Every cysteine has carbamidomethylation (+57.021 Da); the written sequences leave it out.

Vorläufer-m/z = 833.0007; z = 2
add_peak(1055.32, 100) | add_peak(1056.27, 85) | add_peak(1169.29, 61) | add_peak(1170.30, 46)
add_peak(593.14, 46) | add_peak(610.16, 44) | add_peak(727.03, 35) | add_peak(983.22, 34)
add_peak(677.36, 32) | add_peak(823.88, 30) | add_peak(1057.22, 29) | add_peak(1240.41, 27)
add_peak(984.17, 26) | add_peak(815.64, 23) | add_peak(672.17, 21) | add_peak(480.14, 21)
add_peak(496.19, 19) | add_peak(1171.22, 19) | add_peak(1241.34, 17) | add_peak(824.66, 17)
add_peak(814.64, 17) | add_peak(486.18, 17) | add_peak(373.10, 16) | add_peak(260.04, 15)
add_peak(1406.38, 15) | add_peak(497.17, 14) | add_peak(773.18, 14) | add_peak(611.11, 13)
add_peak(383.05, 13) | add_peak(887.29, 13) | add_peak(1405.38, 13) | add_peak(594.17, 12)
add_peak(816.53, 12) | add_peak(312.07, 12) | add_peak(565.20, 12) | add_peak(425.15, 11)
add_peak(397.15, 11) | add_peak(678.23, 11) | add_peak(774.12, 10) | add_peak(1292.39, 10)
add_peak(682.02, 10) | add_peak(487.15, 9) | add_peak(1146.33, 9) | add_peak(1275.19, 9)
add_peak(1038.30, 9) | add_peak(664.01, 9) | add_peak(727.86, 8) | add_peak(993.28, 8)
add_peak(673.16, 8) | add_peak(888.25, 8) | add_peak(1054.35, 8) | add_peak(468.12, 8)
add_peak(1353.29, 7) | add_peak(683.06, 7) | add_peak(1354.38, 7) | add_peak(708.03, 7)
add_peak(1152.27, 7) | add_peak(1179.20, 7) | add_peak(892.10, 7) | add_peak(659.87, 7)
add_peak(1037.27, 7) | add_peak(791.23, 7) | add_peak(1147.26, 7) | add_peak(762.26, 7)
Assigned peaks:
260.04 → y(2) +LK
373.10 → y(3) +I
486.18 → y(4) +L
672.17 → y(6) +N(deam)A
773.18 → y(7) +T
887.29 → y(8) +N
1055.32 → y(10) +PA
1169.29 → y(11) +N
1240.41 → y(12) +A
677.36 → y(13)(2+) +I
727.03 → y(14)(2+) +V
312.07 → b(3) +VLV
425.15 → b(4) +I
496.19 → b(5) +A
610.16 → b(6) +N
892.10 → b(9) +PAN
993.28 → b(10) +T
1179.20 → b(12) +N(deam)A
1292.39 → b(13) +L
1037.27 → y(10)-H2O
1038.30 → y(10)-NH3
1152.27 → y(11)-NH3
593.14 → b(6)-NH3
397.15 → a(4)
823.88 → p-H2O(2+)
594.17 → b(6)-NH3+i
611.11 → b(6)+i
673.16 → y(6)+i
888.25 → y(8)+i
1056.27 → y(10)+i
1170.30 → y(11)+i
1241.34 → y(12)+i
Call: VLVIANPANTN(deam)ALILK, 95%
Modified residues: deamidation on N11
Chemical formula: C76H133N19O22
Theoretical neutral mass: 1663.9873 Da
Share of listed intensity explained: 65%
Precursor neutral mass: 1663.987 Da
Residues whose order the peaks leave open: V1-L2, P7-A8, N11-A12, L15-K16

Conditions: Enzyme used for proteolysis: trypsin. The technique used to fragment the peptides was CID. Low-resolution MS/MS; allow 0.5 m/z on fragment masses.